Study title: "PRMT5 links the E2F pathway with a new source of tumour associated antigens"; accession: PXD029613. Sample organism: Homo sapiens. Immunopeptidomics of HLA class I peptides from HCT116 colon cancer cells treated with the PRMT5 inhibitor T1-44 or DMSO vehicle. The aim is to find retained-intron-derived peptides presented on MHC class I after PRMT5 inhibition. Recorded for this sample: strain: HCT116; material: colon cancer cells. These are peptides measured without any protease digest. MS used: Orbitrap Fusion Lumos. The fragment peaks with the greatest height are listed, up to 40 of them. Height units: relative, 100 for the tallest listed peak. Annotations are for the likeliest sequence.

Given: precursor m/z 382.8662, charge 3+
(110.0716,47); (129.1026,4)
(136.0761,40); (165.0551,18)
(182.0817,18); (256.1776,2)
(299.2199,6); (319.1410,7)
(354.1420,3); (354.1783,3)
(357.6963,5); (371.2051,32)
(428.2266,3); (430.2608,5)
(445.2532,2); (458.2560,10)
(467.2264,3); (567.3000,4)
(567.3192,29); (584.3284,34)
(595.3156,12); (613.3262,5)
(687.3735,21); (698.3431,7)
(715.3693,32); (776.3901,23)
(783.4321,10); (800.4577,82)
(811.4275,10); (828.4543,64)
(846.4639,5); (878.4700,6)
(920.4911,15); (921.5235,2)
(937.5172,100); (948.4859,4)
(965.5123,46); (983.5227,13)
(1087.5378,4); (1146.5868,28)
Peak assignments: y1+ +Y 182.08 | y2+ +H 319.14 | y6+ 776.39 | b2+ +RV 256.18 | b3+ +D 371.21 | b4+ +G 428.23 | b5+ +R 584.33 | b6+ +M 715.37 | b7+ +L 828.45 | b8+ +H 965.51 | b3-NH3+ 354.18 | b5-NH3+ 567.30 | b6-NH3+ 698.34 | b7-NH3+ 811.43 | b8-NH3+ 948.49 | a6+ 687.37 | a7+ 800.46 | a8+ 937.52 | precursor+ 1146.59 | int. GRML 458.26 | imm H 110.07 | imm Y 136.08
Best candidate: RVDGRMLHY (secure)
Modifications: none; Theoretical neutral mass: 1145.5764 Da; Matched intensity: 81%; Measured neutral mass: 1145.577 Da